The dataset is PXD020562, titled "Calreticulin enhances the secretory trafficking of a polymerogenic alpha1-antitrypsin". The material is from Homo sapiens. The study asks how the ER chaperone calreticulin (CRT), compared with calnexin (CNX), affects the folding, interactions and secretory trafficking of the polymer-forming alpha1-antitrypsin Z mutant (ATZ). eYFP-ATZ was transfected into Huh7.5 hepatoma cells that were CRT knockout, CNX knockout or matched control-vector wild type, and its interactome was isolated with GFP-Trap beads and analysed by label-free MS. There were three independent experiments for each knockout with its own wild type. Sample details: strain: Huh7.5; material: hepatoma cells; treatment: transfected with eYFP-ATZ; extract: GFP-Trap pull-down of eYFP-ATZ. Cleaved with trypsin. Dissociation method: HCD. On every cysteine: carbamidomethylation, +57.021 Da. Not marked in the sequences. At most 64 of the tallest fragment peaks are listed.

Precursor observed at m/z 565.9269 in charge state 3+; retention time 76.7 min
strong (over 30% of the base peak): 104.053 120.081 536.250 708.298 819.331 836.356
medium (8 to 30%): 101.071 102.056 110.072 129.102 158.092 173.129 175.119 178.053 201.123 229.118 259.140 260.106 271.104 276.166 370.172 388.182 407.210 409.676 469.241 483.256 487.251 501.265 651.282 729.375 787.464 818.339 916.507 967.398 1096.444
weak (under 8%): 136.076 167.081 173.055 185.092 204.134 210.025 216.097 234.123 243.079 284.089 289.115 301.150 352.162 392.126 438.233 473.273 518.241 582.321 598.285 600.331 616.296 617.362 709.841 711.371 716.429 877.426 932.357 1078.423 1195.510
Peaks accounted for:
- 175.12: y1 +R
- 276.17: y2 +T
- 407.21: y3 +M
- 536.25: y4 +E
- 651.28: y5 +D
- 708.30: y6 +G
- 836.36: y7 +Q
- 967.40: y8 +M
- 1096.44: y9 +E
- 1195.51: y10 +V
- 201.12: b2 +IS
- 501.27: b6
- 600.33: b7 +V
- 729.38: b8 +E
- 158.09: y1-NH3
- 259.14: y2-NH3
- 518.24: y4-H2O
- 818.34: y7-H2O
- 819.33: y7-NH3
- 409.68: y7-H2O²⁺
- 1078.42: y9-H2O
- 483.26: b6-H2O
- 582.32: b7-H2O
- 711.37: b8-H2O
- 173.13: a2
- 473.27: a6
- 173.06: internal GD
- 229.12: internal VE
- 260.11: internal MQ
- 289.12: internal SGGS
- 301.15: internal GGSV
- 101.07: immonium Q
- 102.06: immonium E
- 104.05: immonium M
Rank 1: ISGGSVVEMQGDEMTR 99%
Mods: none
Elemental formula: C67H114N20O27S2
Mass error: -0.9 ppm
Intensity explained: 69%
Backbone bonds with an ion: 11 of 15
From protein: Isocitrate dehydrogenase [NADP] cytoplasmic (IDH1, O75874)
Position in protein: 5-20
Organism: Homo sapiens
Order taken from the database: I1-S2, G3-V6